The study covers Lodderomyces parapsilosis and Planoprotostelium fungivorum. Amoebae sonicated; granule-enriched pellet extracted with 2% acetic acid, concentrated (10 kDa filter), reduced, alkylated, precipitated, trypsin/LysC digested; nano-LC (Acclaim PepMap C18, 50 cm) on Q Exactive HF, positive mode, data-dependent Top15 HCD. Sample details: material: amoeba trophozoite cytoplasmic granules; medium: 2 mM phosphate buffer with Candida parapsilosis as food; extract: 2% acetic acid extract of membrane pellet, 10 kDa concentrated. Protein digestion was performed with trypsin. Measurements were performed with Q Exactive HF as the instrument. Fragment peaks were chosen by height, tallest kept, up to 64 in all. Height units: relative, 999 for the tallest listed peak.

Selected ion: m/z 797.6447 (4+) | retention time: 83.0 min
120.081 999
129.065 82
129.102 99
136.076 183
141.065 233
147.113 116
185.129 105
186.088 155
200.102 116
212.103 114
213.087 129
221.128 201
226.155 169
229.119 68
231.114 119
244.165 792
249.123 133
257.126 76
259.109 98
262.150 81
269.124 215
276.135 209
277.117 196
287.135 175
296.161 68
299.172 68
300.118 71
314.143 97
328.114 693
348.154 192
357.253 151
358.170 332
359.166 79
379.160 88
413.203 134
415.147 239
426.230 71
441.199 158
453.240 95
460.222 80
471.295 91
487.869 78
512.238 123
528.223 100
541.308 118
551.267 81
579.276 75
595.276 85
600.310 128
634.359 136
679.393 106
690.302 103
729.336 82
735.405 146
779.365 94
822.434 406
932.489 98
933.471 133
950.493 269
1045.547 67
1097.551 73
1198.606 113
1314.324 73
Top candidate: GTQALFEALGQQFSPDDLATFQSTYNLPK
How sure: probable, 90%
Competing matches: -
Modified residues: none | Bonds covered: 12 of 28 | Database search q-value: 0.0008 | Neutral mass: 3186.550 Da | Residues the ladder does not order: G1-Q3, L5-A19
Identified fragments: y1+ (147.113), y2+ (244.165), y3+ (357.253), y4+ (471.295), y5+ (634.359), y6+ (735.405), y7+ (822.434), y8+ (950.493), y9+ (1097.551), y10+ (1198.606), b3+ (287.135), b4+ (358.170), y1-H2O+ (129.102), y2-H2O+ (226.155), y8-H2O+ (932.489), y8-NH3+ (933.471), b2-H2O+ (141.065), b3-H2O+ (269.124), b5-H2O+ (453.240), b6-H2O+ (600.310), int. AL (185.129), int. GQ (186.088), int. QA (200.102), int. PD (213.087), int. TF-CO (221.128), int. DL (229.119), int. TF-H2O (231.114), int. TF (249.123), int. QQ (257.126), int. FE-H2O (259.109), int. QF (276.135), int. FE (277.117), int. LGQ (299.172), int. SPD (300.118), int. GQQ (314.143), int. PDD (328.114), int. FEA (348.154), int. TYN (379.160), int. SPDD (415.147), int. PDDL (441.199), int. QFSP (460.222), int. PDDLA (512.238), imm(F) (120.081), imm(Y) (136.076)